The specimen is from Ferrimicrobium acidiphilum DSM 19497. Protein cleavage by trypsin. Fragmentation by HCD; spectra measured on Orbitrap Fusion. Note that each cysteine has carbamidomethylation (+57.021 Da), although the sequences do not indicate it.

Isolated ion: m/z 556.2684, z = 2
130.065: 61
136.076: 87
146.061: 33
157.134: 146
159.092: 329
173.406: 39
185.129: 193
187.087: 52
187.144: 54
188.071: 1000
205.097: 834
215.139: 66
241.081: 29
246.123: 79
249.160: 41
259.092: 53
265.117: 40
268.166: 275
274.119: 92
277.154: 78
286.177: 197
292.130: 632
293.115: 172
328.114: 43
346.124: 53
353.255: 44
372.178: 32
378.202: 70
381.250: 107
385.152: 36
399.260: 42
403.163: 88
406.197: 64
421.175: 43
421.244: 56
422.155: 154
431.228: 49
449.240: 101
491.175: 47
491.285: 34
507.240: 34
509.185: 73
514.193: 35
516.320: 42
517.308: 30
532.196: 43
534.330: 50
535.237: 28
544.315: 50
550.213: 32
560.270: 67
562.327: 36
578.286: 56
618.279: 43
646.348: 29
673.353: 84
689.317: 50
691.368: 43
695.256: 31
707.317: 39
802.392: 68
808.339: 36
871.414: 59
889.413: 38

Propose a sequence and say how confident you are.
* IATLYEESW (prob. 99%)

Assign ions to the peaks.
y1+ (205.097) | y2+ (292.130) | y3+ (421.175) | y4+ (550.213) | b2+ (185.129) | b3+ (286.177) | b4+ (399.260) | b5+ (562.327) | b6+ (691.368) | y1-H2O+ (187.087) | y2-H2O+ (274.119) | y3-H2O+ (403.163) | b3-H2O+ (268.166) | b4-H2O+ (381.250) | b5-H2O+ (544.315) | b6-H2O+ (673.353) | a2+ (157.134) | a5+ (534.330) | internal TL-CO (187.144) | internal TL (215.139) | internal EE-H2O (241.081) | internal LY-CO (249.160) | internal EE (259.092) | internal YE-CO (265.117) | internal LY (277.154) | internal YE (293.115) | internal EES-H2O (328.114) | internal EES (346.124) | internal TLY (378.202) | internal LYE (406.197) | internal YEE (422.155) | internal ATLY (449.240) | internal YEES (509.185) | internal LYEE (535.237) | Y immonium (136.076) | W immonium (159.092)

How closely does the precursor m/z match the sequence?
Calculated m/z: 556.2689; error: -1.0 ppm.